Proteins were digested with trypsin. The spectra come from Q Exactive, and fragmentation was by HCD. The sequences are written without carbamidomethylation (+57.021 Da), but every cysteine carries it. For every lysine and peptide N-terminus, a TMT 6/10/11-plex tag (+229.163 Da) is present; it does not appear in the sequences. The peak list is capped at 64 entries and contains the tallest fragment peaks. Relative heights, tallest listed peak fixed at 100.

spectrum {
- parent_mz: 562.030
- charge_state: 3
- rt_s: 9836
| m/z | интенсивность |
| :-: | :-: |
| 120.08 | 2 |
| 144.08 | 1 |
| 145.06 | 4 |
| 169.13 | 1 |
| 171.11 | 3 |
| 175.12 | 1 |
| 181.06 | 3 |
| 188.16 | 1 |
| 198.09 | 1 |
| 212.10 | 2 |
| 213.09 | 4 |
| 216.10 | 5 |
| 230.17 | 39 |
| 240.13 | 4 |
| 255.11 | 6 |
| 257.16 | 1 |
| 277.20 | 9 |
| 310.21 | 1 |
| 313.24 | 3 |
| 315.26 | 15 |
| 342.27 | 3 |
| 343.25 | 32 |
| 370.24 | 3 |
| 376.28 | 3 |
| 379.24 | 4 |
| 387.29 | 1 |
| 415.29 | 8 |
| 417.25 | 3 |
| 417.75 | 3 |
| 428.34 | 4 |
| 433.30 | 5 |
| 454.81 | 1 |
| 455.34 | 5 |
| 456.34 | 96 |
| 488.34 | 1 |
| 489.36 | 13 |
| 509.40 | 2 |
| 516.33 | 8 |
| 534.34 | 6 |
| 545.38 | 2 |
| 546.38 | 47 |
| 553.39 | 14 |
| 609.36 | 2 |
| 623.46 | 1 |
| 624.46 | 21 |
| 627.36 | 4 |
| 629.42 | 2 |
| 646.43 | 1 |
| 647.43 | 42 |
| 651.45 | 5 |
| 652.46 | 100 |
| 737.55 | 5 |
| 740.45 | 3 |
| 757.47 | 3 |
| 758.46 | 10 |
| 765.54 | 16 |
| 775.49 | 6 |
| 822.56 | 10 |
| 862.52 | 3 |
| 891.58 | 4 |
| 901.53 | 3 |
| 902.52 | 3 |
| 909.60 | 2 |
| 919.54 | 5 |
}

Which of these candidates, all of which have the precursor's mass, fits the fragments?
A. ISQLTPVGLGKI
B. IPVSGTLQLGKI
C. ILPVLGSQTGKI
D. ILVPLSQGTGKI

Option C: ILPVLGSQTGKI.

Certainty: 99%
Ions assigned: 489.36: y2 +KI, 546.38: y3 +G, 647.43: y4 +T, 775.49: y5 +Q, 862.52: y6 +S, 919.54: y7 +G, 343.25: b1 +I, 456.34: b2 +L, 553.39: b3 +P, 652.46: b4 +V, 765.54: b5 +L, 822.56: b6 +G, 909.60: b7 +S, 629.42: y4-H2O, 757.47: y5-H2O, 758.46: y5-NH3, 379.24: y5-H2O^2+, 901.53: y7-H2O, 902.52: y7-NH3, 891.58: b7-H2O, 315.26: a1, 428.34: a2, 624.46: a4, 737.55: a5, 145.06: int GS, 171.11: int LG, 198.09: int SQ-H2O, 216.10: int SQ, 310.21: int LPV, 387.29: int GK-CO, 415.29: int GK, 516.33: int TGK, 230.17: whole tag